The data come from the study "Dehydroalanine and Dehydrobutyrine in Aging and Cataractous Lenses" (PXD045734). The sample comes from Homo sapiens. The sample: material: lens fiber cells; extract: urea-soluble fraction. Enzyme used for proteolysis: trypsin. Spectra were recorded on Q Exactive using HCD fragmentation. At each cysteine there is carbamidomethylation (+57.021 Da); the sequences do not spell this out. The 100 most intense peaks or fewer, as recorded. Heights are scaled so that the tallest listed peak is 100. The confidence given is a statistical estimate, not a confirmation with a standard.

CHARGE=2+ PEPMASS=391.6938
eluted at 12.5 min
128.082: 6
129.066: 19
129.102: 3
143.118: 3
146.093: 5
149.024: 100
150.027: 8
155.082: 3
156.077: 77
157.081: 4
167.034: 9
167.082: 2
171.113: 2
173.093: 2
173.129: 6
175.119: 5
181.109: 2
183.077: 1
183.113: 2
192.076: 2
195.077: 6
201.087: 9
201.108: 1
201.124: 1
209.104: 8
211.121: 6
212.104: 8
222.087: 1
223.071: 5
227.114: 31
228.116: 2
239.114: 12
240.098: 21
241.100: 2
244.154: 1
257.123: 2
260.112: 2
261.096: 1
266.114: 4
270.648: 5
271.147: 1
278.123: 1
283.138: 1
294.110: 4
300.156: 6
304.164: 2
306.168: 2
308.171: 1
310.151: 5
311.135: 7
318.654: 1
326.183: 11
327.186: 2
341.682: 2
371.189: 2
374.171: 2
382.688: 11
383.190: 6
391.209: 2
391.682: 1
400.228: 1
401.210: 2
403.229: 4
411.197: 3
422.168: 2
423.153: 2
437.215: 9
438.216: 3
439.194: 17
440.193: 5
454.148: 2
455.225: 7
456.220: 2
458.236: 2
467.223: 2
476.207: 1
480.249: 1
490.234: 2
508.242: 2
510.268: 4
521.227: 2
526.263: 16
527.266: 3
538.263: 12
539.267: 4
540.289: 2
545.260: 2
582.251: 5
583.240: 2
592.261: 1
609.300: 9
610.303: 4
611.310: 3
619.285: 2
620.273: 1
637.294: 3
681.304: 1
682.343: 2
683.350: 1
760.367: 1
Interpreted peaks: 156.077 y1, 227.114 y2, 326.183 y3, 455.225 y4, 526.263 y5, 257.123 b2, 209.104 y2-H2O, 308.171 y3-H2O, 437.215 y4-H2O, 637.294 y6-NH3, 239.114 b2-H2O, 240.098 b2-NH3, 310.151 b3-H2O, 311.135 b3-NH3, 439.194 b4-H2O, 538.263 b5-H2O, 609.300 b6-H2O, 382.688 parent-H2O^2+, 143.118 internal-VA-CO, 171.113 internal-VA, 173.093 internal-AE-CO, 183.077 internal-AE-H2O, 201.087 internal-AE, 300.156 internal-AEV, 157.081 y1 iso1, 228.116 y2 iso1, 241.100 b2-NH3 iso1, 327.186 y3 iso1, 383.190 parent-H2O^2+ iso1, 438.216 y4-H2O iso1, 527.266 y5 iso1, 539.267 b5-H2O iso1, 610.303 b6-H2O iso1
Top candidate: QQAEVAH
Chance of being right: 0.99
Modifications: none
Intensity explained: 51%
Cleavages seen: 5 of 6
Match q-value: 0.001
Taxon: Homo sapiens
Observed mass: 781.373 Da
Specificity: one end was not made by the enzyme
Stretches of unproven order: none